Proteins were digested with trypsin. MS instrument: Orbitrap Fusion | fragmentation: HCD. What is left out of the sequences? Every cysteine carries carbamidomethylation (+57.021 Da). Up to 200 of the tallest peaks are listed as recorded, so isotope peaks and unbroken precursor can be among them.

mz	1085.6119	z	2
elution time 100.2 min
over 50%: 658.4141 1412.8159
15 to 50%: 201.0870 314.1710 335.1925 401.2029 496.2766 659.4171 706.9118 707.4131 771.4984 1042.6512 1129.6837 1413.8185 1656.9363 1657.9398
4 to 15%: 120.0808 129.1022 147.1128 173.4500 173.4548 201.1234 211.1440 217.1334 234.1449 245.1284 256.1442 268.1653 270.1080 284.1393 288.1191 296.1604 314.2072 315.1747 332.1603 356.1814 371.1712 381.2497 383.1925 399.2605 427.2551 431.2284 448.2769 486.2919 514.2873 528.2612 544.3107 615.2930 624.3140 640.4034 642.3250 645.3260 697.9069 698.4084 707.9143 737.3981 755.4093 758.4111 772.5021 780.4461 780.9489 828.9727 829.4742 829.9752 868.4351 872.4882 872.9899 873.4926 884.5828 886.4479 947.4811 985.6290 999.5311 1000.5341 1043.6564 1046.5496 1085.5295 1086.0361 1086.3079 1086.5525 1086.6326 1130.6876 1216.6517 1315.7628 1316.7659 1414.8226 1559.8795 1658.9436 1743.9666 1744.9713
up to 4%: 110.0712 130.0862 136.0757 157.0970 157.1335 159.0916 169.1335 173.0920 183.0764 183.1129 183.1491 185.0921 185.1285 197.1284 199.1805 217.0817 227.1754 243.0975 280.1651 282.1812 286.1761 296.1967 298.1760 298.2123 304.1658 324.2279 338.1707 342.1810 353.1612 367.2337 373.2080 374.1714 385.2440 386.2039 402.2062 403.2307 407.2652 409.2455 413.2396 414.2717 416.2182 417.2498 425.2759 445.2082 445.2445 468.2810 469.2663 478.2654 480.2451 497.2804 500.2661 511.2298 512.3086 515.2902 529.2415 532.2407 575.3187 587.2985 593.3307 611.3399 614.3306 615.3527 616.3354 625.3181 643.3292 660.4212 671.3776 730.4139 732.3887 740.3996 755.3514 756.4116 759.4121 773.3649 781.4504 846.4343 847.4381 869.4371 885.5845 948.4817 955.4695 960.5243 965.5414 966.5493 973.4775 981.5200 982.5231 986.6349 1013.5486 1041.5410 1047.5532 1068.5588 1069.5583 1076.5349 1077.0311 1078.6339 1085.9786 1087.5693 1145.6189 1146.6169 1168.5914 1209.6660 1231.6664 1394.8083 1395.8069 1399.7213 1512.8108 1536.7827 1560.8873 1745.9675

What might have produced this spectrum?
EALLSPFPWSGTIIPLLTSK
Assignment confidence: 99%

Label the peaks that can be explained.
immonium F	120.0808
y1-H2O	129.1022
y1-NH3	130.0862
y1	147.1128
internal SP-CO	157.0970
internal AL-CO	157.1335
immonium W	159.0916
a2	173.0920
b2-H2O	183.0764
internal LS-H2O	183.1129
internal IP-CO	183.1491
internal SP	185.0921
internal AL	185.1285
internal LL-CO	199.1805
b2	201.0870
internal LS	201.1234
internal IP	211.1440
internal PF-CO	217.1334
internal LL	227.1754
y2	234.1449
internal PF	245.1284
internal PW-CO	256.1442
internal LSP-H2O	280.1651
internal PW	284.1393
a3	286.1761
b3-H2O	296.1604
internal LLS-H2O	296.1967
internal LSP	298.1760
internal ALL	298.2123
b3	314.1710
internal LLS	314.2072
b3 iso1	315.1747
internal IIP	324.2279
internal SPF	332.1603
y3	335.1925
internal PFP	342.1810
internal PWS-H2O	353.1612
internal PWS	371.1712
internal ALLS	385.2440
a4	399.2605
b4-H2O	409.2455
internal TIIP	425.2759
b4	427.2551
internal LSPF	445.2445
y4	448.2769
a5	486.2919
b5-H2O	496.2766
b5-H2O iso1	497.2804
internal PLLTS	512.3086
b5	514.2873
b5 iso1	515.2902
internal PFPW	528.2612
internal PWSGT	529.2415
b6-H2O	593.3307
b6	611.3399
internal PFPWS	615.2930
y6-H2O	640.4034
internal PWSGTI	642.3250
internal PWSGTI iso1	643.3292
y6	658.4141
y6 iso1	659.4171
y6 iso2	660.4212
y13-H2O 2+	697.9069
y13-H2O 2+ iso1	698.4084
y13 2+	706.9118
y13 2+ iso1	707.4131
y13 2+ iso2	707.9143
a7	730.4139
b7-H2O	740.3996
b7	758.4111
b7 iso1	759.4121
y7	771.4984
y7 iso1	772.5021
y14 2+	780.4461
y14 2+ iso1	780.9489
y14 2+ iso2	781.4504
y15 2+	828.9727
y15 2+ iso1	829.4742
y15 2+ iso2	829.9752
y16 2+	872.4882
y16 2+ iso1	872.9899
y16 2+ iso2	873.4926
y8	884.5828
y8 iso1	885.5845
y9	985.6290
y9 iso1	986.6349
a9	1013.5486
b9	1041.5410
y10	1042.6512
y10 iso1	1043.6564
y11	1129.6837
y11 iso1	1130.6876
y12	1315.7628
y12 iso1	1316.7659
y13-H2O	1394.8083
y13-H2O iso1	1395.8069
b13	1399.7213
y13	1412.8159
y13 iso1	1413.8185
y13 iso2	1414.8226
b14	1512.8108
y14	1559.8795
y14 iso1	1560.8873
y15	1656.9363
y15 iso1	1657.9398
y15 iso2	1658.9436
y16	1743.9666
y16 iso1	1744.9713
y16 iso2	1745.9675